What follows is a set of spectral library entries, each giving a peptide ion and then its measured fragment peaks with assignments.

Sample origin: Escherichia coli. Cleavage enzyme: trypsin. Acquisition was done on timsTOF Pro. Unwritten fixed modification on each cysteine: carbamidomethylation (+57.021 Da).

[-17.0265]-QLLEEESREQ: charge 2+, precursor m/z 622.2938
[
moz:243.136, rel_int:34
moz:259.094, rel_int:50, assignment:y2-NH3
moz:310.211, rel_int:14, assignment:a3
moz:326.171, rel_int:19
moz:333.194, rel_int:18
moz:337.128, rel_int:11
moz:338.206, rel_int:86, assignment:b3
moz:352.111, rel_int:21
moz:373.178, rel_int:24, assignment:internal ESR
moz:394.128, rel_int:11
moz:406.172, rel_int:15
moz:414.204, rel_int:17, assignment:y3-H2O
moz:415.190, rel_int:33, assignment:y3-NH3
moz:415.238, rel_int:11
moz:432.216, rel_int:43, assignment:y3
moz:435.680, rel_int:15
moz:437.204, rel_int:13
moz:465.199, rel_int:25
moz:467.198, rel_int:10
moz:467.250, rel_int:53, assignment:b4
moz:484.216, rel_int:13
moz:492.221, rel_int:27
moz:502.226, rel_int:32, assignment:y4-NH3
moz:519.248, rel_int:534, assignment:y4
moz:535.252, rel_int:18
moz:544.174, rel_int:11
moz:568.782, rel_int:11
moz:596.235, rel_int:26
moz:596.289, rel_int:29, assignment:b5
moz:603.267, rel_int:22
moz:613.249, rel_int:51
moz:620.203, rel_int:14
moz:630.281, rel_int:63, assignment:y5-H2O
moz:631.264, rel_int:76, assignment:y5-NH3
moz:642.256, rel_int:14
moz:648.289, rel_int:663, assignment:y5
moz:651.278, rel_int:13
moz:675.379, rel_int:12
moz:696.280, rel_int:23
moz:714.299, rel_int:14
moz:724.286, rel_int:14
moz:732.312, rel_int:26
moz:741.309, rel_int:18
moz:742.293, rel_int:30
moz:759.322, rel_int:77, assignment:y6-H2O
moz:760.317, rel_int:126
moz:762.309, rel_int:26
moz:777.332, rel_int:1000, assignment:y6
moz:779.797, rel_int:16
moz:802.478, rel_int:12
moz:861.392, rel_int:12
moz:870.354, rel_int:133
moz:872.343, rel_int:14
moz:888.362, rel_int:279, assignment:y7-H2O
moz:906.373, rel_int:565, assignment:y7
moz:968.463, rel_int:83, assignment:b8
moz:1001.449, rel_int:59, assignment:y8-H2O
moz:1002.430, rel_int:10, assignment:y8-NH3
moz:1020.470, rel_int:11
moz:1021.462, rel_int:20
moz:1069.507, rel_int:14
moz:1098.513, rel_int:26
]
How sure: 99%

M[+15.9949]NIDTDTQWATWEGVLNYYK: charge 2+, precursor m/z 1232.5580
[
moz:490.194, rel_int:27, assignment:b4
moz:587.277, rel_int:38, assignment:y4
moz:700.360, rel_int:29, assignment:y5
moz:706.260, rel_int:12, assignment:b6
moz:754.366, rel_int:10
moz:799.423, rel_int:11, assignment:y6
moz:856.455, rel_int:37, assignment:y7
moz:935.372, rel_int:28, assignment:b8
moz:985.481, rel_int:21, assignment:y8
moz:1171.562, rel_int:12, assignment:y9
moz:1215.526, rel_int:12
moz:1272.617, rel_int:13, assignment:y10
moz:1274.615, rel_int:10
moz:2447.076, rel_int:41
moz:2464.100, rel_int:1000, assignment:precursor
]
How sure: 99%

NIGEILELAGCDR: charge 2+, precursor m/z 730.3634
[
moz:243.136, rel_int:156
moz:267.143, rel_int:118, assignment:b3-H2O
moz:298.144, rel_int:160
moz:314.153, rel_int:193
moz:327.135, rel_int:257
moz:356.210, rel_int:143
moz:369.259, rel_int:128
moz:375.202, rel_int:206
moz:384.133, rel_int:125
moz:386.203, rel_int:226, assignment:a4
moz:400.101, rel_int:115
moz:414.195, rel_int:469, assignment:b4
moz:431.207, rel_int:194
moz:440.320, rel_int:144
moz:450.194, rel_int:122
moz:454.259, rel_int:115
moz:468.218, rel_int:115
moz:470.713, rel_int:155
moz:483.253, rel_int:136
moz:484.230, rel_int:219
moz:507.204, rel_int:162
moz:514.248, rel_int:115
moz:515.611, rel_int:186
moz:562.274, rel_int:114
moz:563.302, rel_int:152
moz:568.337, rel_int:111
moz:569.762, rel_int:131
moz:578.230, rel_int:380, assignment:y5
moz:595.352, rel_int:112
moz:617.757, rel_int:155
moz:625.003, rel_int:143
moz:628.304, rel_int:214
moz:638.643, rel_int:150
moz:655.362, rel_int:198
moz:667.282, rel_int:155
moz:691.314, rel_int:648, assignment:y6
moz:698.302, rel_int:143
moz:698.403, rel_int:195
moz:699.292, rel_int:154
moz:712.244, rel_int:237
moz:722.859, rel_int:147
moz:726.392, rel_int:131
moz:738.331, rel_int:140
moz:774.335, rel_int:261
moz:781.719, rel_int:241
moz:792.241, rel_int:158
moz:805.386, rel_int:116
moz:814.397, rel_int:132
moz:817.395, rel_int:119
moz:820.365, rel_int:686, assignment:y7
moz:822.869, rel_int:164
moz:835.937, rel_int:114
moz:855.935, rel_int:154
moz:917.942, rel_int:239
moz:929.963, rel_int:130
moz:933.436, rel_int:1000, assignment:y8
moz:1018.974, rel_int:179
moz:1023.493, rel_int:144
moz:1042.939, rel_int:111
moz:1046.518, rel_int:376, assignment:y9
moz:1070.509, rel_int:119
moz:1215.588, rel_int:139
moz:1232.580, rel_int:792, assignment:y11
moz:1242.575, rel_int:143
]
How sure: 99%